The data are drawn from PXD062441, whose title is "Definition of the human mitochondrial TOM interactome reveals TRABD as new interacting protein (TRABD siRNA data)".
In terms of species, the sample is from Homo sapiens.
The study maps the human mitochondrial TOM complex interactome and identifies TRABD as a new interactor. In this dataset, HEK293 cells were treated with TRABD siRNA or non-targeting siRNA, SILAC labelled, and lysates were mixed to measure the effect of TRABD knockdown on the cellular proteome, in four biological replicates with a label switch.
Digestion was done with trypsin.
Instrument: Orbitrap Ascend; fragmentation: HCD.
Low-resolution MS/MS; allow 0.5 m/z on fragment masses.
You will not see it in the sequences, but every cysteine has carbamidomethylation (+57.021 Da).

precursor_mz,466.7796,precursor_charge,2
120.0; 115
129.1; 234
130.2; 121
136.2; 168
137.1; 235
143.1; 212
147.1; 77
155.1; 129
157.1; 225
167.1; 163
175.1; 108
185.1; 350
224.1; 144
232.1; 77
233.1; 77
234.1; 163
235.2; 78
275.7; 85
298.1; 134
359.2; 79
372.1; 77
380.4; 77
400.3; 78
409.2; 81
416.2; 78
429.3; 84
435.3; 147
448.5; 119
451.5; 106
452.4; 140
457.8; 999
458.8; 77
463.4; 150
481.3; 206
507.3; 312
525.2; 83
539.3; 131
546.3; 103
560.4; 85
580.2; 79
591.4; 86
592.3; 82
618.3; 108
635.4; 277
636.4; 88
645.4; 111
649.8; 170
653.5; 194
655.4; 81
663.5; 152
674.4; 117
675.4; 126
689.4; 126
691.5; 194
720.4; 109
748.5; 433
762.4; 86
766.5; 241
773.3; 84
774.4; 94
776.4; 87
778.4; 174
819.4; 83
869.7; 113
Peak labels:
185.1	y(1) +R[Label:13C(6)15N(4)]
452.4	y(4) +PIG
539.3	y(5) +S
653.5	y(6) +N
766.5	y(7) +L
481.3	b(4)
691.5	b(6) +PI
748.5	b(7) +G
224.1	y(2)-H2O
435.3	y(4)-NH3
635.4	y(6)-H2O
463.4	b(4)-H2O
560.4	b(5)-H2O
663.5	a(6)
457.8	prec-H2O 2+
Best candidate: R[Label:13C(6)15N(4)]LNSPIGR[Label:13C(6)15N(4)], probability 0.99
Explained intensity: 40%
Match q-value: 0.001
Neutral mass: 931.545 Da